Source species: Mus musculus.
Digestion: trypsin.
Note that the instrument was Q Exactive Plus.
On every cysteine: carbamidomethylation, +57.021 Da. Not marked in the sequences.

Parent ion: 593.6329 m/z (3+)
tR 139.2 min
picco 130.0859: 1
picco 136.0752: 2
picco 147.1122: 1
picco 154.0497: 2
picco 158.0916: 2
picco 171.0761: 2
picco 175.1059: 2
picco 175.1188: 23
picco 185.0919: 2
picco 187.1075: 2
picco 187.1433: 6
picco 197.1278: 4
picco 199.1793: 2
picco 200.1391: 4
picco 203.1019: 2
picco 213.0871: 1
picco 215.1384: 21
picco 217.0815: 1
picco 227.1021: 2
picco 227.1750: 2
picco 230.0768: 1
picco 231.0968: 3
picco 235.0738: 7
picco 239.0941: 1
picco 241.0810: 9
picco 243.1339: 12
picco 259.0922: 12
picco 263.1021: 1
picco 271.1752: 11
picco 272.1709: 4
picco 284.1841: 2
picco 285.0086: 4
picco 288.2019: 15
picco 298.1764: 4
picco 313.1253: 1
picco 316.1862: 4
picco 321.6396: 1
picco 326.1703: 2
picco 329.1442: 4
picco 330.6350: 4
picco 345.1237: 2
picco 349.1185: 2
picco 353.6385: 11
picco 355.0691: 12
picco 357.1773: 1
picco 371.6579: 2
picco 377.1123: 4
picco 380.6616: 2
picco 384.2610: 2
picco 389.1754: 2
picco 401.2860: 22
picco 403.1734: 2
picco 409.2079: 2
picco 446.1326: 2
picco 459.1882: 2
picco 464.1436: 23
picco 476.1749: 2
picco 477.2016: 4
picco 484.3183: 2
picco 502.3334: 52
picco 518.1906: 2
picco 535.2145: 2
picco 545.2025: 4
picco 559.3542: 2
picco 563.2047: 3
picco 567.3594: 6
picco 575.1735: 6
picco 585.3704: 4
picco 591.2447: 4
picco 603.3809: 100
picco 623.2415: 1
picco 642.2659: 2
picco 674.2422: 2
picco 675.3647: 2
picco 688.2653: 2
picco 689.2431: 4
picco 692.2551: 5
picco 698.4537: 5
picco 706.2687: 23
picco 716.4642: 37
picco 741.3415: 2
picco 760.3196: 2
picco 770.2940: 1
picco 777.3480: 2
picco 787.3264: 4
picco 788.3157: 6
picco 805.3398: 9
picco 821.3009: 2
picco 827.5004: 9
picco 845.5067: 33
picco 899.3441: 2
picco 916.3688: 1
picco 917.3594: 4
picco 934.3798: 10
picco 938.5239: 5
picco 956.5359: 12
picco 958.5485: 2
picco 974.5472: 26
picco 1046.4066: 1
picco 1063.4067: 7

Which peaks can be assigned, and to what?
603.3809: y5+; 502.3334: y4+; 716.4642: y6+; 845.5067: y7+; 974.5472: y8+; 175.1188: y1+; 706.2687: b6+; 464.1436: int(SM[Oxidation]ND); 401.2860: y3+; 215.1384: a2+; 288.2019: y2+; 243.1339: b2+; 259.0922: int(EE); 956.5359: y8-H2O+; 271.1752: y2-NH3+; 934.3798: b8+; 805.3398: b7+; 827.5004: y7-H2O+; 241.0810: int(EE-H2O); 235.0738: int(SM[Oxidation]); 788.3157: b7-NH3+; 698.4537: y6-H2O+; 298.1764: int(LTT-H2O); 787.3264: b7-H2O+; 591.2447: b5+; 917.3594: b8-NH3+; 329.1442: int(NDV); 377.1123: int(M[Oxidation]ND); 585.3704: y5-H2O+; 316.1862: int(LTT); 477.2016: b4+; 689.2431: b6-NH3+; 231.0968: int(EE-CO); 384.2610: y3-NH3+; 777.3480: a7+; 158.0916: y1-NH3+; 203.1019: int(TT); 459.1882: b4-H2O+; 199.1793: int(LL-CO); 349.1185: int(SM[Oxidation]N); 688.2653: b6-H2O+; 185.0919: int(TT-H2O); 175.1059: int(TT-CO); 741.3415: b7-CH4SO+; 227.1750: int(LL); 484.3183: y4-H2O+; 916.3688: b8-H2O+; 230.0768: int(ND); 217.0815: int(ES)

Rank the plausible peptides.
LESM[Oxidation]NDVEELTTLLR (confidence 99%)